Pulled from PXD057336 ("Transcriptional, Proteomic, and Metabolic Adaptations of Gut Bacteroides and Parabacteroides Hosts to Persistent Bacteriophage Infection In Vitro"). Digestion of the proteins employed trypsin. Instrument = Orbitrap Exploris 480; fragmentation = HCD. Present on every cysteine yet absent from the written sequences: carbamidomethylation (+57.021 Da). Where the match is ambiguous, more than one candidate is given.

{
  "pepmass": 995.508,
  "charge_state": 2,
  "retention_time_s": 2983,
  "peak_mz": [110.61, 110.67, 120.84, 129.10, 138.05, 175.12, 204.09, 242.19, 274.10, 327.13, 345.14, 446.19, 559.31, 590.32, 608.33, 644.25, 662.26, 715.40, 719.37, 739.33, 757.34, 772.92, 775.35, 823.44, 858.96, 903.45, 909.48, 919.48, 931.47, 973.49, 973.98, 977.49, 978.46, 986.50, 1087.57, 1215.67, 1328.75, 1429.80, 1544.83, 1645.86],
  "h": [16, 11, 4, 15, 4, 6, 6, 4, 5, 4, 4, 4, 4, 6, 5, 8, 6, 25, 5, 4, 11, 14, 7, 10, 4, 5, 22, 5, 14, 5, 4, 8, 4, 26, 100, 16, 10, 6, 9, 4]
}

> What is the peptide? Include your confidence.
1. GDTATN[Deamidated]TLKPATVESGATVR [0.99]

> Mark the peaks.
y1 at 175.12; LK internal at 242.19; b3 at 274.10; b4-H2O at 327.13; b4 at 345.14; b5 at 446.19; y6 at 590.32; y12²⁺ at 608.33; b7-H2O at 644.25; b7 at 662.26; y14²⁺ at 715.40; y7 at 719.37; b8-H2O at 757.34; y15²⁺ at 772.92; b8 at 775.35; y16²⁺ at 823.44; y17²⁺ at 858.96; b9 at 903.45; y18²⁺ at 909.48; y9 at 919.48; y10-NH3 at 973.49; prec-H2O²⁺ at 986.50; y11 at 1087.57; y12 at 1215.67; y13 at 1328.75; y14 at 1429.80; y15 at 1544.83

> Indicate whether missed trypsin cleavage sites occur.
No missed sites.

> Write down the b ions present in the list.
b3, b4, b5, b7, b8 and b9.

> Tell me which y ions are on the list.
y1, y6, y7, y9, y11, y12, y13, y14, y15, y16, y17 and y18.